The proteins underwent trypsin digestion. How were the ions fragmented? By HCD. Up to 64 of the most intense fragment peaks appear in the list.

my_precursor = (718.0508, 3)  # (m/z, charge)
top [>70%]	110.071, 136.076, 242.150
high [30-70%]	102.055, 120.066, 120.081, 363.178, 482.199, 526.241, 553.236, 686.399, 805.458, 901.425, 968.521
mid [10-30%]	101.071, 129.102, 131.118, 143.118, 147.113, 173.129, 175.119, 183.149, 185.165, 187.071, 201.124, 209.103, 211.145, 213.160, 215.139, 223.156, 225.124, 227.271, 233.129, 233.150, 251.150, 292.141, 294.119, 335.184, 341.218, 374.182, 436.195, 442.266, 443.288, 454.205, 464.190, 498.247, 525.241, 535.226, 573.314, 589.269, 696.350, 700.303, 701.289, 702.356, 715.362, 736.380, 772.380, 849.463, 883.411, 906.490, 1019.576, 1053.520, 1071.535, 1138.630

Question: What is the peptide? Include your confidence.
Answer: IQVTGSEGELGIYPGHAPLLT (firm, 99%)

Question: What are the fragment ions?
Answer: 101.071 is Imm-Q, 102.055 is y1-H2O, 110.071 is Imm-H, 120.066 is y1, 136.076 is Imm-Y, 173.129 is internal VT-CO, 183.149 is internal PL-CO, 187.071 is internal EG, 201.124 is internal VT, 209.103 is internal HA, 211.145 is internal PL, 215.139 is y2-H2O, 225.124 is b2-NH3, 233.150 is y2, 242.150 is b2, 292.141 is internal PGH, 341.218 is b3, 363.178 is internal PGHA, 442.266 is b4, 443.288 is y4, 573.314 is internal PGHAPL, 715.362 is b7, 772.380 is b8, 805.458 is y8, 883.411 is b9-H2O, 901.425 is b9, 968.521 is y9, 1053.520 is b11-H2O, 1071.535 is b11, 1138.630 is y11

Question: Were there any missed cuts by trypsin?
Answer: None.

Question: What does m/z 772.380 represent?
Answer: The peak at m/z 772.380 is the ion b8, which here means the first 8 residues (IQVTGSEG), charge 1+.